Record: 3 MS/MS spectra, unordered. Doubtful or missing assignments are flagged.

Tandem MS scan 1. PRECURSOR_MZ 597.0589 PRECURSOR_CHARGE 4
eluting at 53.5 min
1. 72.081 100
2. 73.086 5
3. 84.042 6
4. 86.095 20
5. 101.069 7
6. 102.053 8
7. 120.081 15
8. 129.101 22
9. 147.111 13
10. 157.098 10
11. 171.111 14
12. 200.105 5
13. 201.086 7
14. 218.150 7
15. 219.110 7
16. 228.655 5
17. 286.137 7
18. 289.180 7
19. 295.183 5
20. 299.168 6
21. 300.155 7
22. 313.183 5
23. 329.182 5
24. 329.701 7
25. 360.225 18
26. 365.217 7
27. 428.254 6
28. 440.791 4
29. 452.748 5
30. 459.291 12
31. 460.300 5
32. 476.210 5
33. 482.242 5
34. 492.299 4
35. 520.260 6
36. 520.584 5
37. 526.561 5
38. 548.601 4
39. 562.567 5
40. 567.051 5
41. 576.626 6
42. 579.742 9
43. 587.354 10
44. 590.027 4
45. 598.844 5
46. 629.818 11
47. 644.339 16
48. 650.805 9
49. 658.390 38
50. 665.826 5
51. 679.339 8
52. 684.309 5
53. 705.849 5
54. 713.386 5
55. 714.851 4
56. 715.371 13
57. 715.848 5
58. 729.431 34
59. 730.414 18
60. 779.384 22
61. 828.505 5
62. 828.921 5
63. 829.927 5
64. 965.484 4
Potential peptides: {"VGEGIEKPVDDFAAEVAAQVAAAK": "high, 99%"}
Fragment assignments:
  147.111 y1
  218.150 y2
  360.225 y4
  459.291 y5
  587.354 y6
  658.390 y7
  329.701 y7^2
  729.431 y8
  365.217 y8^2
  828.505 y9
  965.484 y19^2
  157.098 b2
  286.137 b3
  713.386 b7
  679.339 b13^2
  714.851 b14^2
  779.384 b15^2
  828.921 b16^2
  705.849 b14-H2O^2
  129.101 a2
  171.111 int(GI)
  200.105 int(AQ)
  201.086 int(AE)
  300.155 int(EGI)
  428.254 int(GIEK)
  72.081 imm(V)
  86.095 imm(L/I)
  120.081 imm(F)
  73.086 imm(V) isotope

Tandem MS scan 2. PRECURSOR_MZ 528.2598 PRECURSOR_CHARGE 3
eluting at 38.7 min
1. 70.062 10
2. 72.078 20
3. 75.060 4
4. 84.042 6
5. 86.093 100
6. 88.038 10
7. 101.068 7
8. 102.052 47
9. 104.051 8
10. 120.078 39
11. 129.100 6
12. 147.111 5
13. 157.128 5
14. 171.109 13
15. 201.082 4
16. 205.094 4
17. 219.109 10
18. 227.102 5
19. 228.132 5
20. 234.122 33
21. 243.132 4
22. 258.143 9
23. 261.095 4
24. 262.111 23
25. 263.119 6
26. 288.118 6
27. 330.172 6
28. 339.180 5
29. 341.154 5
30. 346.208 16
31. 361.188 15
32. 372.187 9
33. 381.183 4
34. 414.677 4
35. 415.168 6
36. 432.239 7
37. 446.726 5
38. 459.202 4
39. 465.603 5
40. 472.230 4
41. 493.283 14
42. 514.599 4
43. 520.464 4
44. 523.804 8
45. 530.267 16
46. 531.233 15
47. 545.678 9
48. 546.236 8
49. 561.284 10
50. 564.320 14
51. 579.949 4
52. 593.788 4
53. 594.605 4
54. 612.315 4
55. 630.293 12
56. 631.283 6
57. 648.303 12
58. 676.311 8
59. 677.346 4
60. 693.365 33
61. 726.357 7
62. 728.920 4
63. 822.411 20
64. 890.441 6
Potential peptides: {"NFVAESLEEAFAQK": "medium, 65%", "NFVAESIEEAFAQK": "very low, 30%"}
I/L variants: identical fragment masses.
Fragment assignments, taking the likeliest candidate:
  147.111 y1
  346.208 y3
  493.283 y4
  564.320 y5
  693.365 y6
  822.411 y7
  361.188 b3
  648.303 b6
  890.441 b8
  258.143 y2-NH3
  726.357 y13-NH3^2
  630.293 b6-H2O
  631.283 b6-NH3
  234.122 a2
  330.172 int(ESL)

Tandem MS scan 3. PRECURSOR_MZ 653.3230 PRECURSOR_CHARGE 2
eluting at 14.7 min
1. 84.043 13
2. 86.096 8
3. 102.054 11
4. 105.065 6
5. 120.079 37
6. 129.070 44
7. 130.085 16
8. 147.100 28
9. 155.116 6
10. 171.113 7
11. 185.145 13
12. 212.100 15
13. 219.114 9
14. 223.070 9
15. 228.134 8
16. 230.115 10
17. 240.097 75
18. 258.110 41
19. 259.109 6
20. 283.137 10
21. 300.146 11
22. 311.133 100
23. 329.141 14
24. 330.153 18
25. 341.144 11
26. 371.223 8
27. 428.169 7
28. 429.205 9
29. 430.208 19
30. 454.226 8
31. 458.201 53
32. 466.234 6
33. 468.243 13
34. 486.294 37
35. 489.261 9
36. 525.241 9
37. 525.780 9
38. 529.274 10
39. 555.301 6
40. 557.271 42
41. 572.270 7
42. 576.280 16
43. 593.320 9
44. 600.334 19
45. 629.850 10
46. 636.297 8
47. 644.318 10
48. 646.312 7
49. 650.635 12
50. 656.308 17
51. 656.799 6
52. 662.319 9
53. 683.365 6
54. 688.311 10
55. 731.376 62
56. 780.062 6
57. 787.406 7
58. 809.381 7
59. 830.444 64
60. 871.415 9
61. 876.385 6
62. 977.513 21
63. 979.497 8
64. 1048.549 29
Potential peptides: {"EQAFVMNPEIK": "high, 99%"}
Fragment assignments:
  486.294 y4
  600.334 y5
  731.376 y6
  830.444 y7
  977.513 y8
  489.261 y8^2
  1048.549 y9
  258.110 b2
  329.141 b3
  130.085 y1-NH3
  371.223 y3-H2O
  240.097 b2-H2O
  311.133 b3-H2O
  458.201 b4-H2O
  557.271 b5-H2O
  688.311 b6-H2O
  102.054 a1
  230.115 a2
  644.318 precursor-H2O^2
  219.114 int(AF)
  341.144 int(NPE)
  454.226 int(NPEI)
  84.043 imm(E-H2O)
  86.096 imm(L/I)
  120.079 imm(F)

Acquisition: Sample origin: Pseudomonas putida KT2440. Conditions of this sample: strain: KT2440; material: cell pellet; time: 10 hours. The digest was prepared with trypsin. Tandem mass spectra were obtained on 6550 iFunnel Q-TOF LC/MS.